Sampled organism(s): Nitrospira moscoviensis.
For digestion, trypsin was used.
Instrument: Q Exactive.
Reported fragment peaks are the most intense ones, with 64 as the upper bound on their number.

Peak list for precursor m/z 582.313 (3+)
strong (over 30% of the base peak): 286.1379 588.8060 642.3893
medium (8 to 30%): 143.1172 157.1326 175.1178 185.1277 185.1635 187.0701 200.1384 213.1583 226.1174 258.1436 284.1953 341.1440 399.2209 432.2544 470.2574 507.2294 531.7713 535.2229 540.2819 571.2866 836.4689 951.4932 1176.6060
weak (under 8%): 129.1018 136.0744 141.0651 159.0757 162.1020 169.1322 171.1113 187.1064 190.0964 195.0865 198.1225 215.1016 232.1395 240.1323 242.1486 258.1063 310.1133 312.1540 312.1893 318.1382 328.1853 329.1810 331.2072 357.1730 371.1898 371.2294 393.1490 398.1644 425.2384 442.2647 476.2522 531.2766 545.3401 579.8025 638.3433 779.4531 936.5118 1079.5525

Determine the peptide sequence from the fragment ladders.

Precursor neutral mass is 1743.917 Da (m/z 582.313, charge state 3+).

y series from the C-terminal end, starting value H2O + H+ (19.018):
y1 175.1178: +156.1000 = R
y2 232.1395: +57.0217 = G
y3 331.2072: +99.0677 = V
y4 432.2544: +101.0472 = T
y5 545.3401: +113.0857 = L/I
y6 642.3893: +97.0492 = P
y7 779.4531: +137.0638 = H
y8 836.4689: +57.0158 = G
y9 951.4932: +115.0243 = D
y10 1079.5525: +128.0593 = Q
y11 1176.6060: +97.0535 = P
Last y ion to MH+: 568.32 = an unresolved gap

From the N-terminus, the b series, with one proton (1.007) as its origin:
b ion 187.0701: +186.0628 = a gap (could be W, or A + D, or E + G, in either order)
b ion 286.1379: +99.0678 = V
b ion 399.2209: +113.0830 = L/I
b ion 470.2574: +71.0365 = A

b 470.2574 plus y 1176.6060 differs from the neutral mass plus two protons by 99.07 = V

Together the steps give [186.0628 Da]VLAVPQDGHPLTVGR, with each open stretch written as its mass. Each L may be isoleucine.

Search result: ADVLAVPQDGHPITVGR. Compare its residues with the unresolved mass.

186.0628: AD, 186.064 by calculation
Peptide mass: 1743.927 Da (calculated).

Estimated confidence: almost certain, 99%
Identified fragments: 175.1178 y(1)+, 232.1395 y(2)+, 331.2072 y(3)+, 432.2544 y(4)+, 545.3401 y(5)+, 642.3893 y(6)+, 779.4531 y(7)+, 836.4689 y(8)+, 951.4932 y(9)+, 476.2522 y(9)++, 1079.5525 y(10)+, 540.2819 y(10)++, 1176.6060 y(11)+, 588.8060 y(11)++, 638.3433 y(12)++, 187.0701 b(2)+, 286.1379 b(3)+, 399.2209 b(4)+, 470.2574 b(5)+, 531.2766 y(10)-H2O++, 531.7713 y(10)-NH3++, 579.8025 y(11)-H2O++, 159.0757 a(2)+, 258.1436 a(3)+, 371.2294 a(4)+, 442.2647 a(5)+, 143.1172 internal-AV-CO, 157.1326 internal-LA-CO, 171.1113 internal-AV, 185.1277 internal-LA, 185.1635 internal-VL-CO, 187.1064 internal-DV-CO, 195.0865 internal-GH, 198.1225 internal-PQ-CO, 213.1583 internal-VL, 215.1016 internal-DV, 226.1174 internal-PQ, 284.1953 internal-VLA, 310.1133 internal-DGH, 312.1893 internal-PIT, 328.1853 internal-DVL, 341.1440 internal-PQD, 398.1644 internal-PQDG, 535.2229 internal-PQDGH